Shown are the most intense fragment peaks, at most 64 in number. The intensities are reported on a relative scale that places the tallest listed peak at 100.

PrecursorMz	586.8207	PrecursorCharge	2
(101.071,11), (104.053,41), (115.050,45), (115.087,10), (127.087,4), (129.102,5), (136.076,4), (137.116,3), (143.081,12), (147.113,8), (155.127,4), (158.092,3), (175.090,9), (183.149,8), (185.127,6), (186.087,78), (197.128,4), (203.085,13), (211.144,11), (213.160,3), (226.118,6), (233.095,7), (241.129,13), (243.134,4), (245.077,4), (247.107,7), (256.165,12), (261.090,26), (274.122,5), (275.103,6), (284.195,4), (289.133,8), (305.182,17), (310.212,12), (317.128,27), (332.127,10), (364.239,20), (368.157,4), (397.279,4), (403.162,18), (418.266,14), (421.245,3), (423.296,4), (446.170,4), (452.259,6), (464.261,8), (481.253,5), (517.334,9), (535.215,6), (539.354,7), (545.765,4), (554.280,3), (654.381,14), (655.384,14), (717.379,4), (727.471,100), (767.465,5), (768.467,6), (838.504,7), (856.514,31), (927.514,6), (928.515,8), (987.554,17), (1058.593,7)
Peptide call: (carb)-AAMEPIVISAK
Confidence in the match: firm, 99%
Elemental formula: C51H89N13O16S | Explained intensity: 69% | Bonds covered: 8 of 10 | Source protein: Talin-1 (TLN1, Q9Y490) | Measured neutral mass: 1171.627 Da | Residues whose order the peaks leave open: P5-I6, S9-A10
Annotation:
147.113 → y1+
305.182 → y3+
418.266 → y4+
517.334 → y5+
727.471 → y7+
364.239 → y7++
856.514 → y8+
987.554 → y9+
1058.593 → y10+
115.050 → b1+
186.087 → b2+
317.128 → b3+
446.170 → b4+
129.102 → y1-H2O+
838.504 → y8-H2O+
158.092 → a2+
289.133 → a3+
175.090 → internal-AM-CO
183.149 → internal-PI-CO
203.085 → internal-AM
211.144 → internal-PI
213.160 → internal-IV
233.095 → internal-ME-CO
261.090 → internal-ME
310.212 → internal-PIV
332.127 → internal-AME
423.296 → internal-PIVI
104.053 → M immonium

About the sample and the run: organism=Homo sapiens. Digestion of the proteins employed trypsin. Fragmentation used: HCD.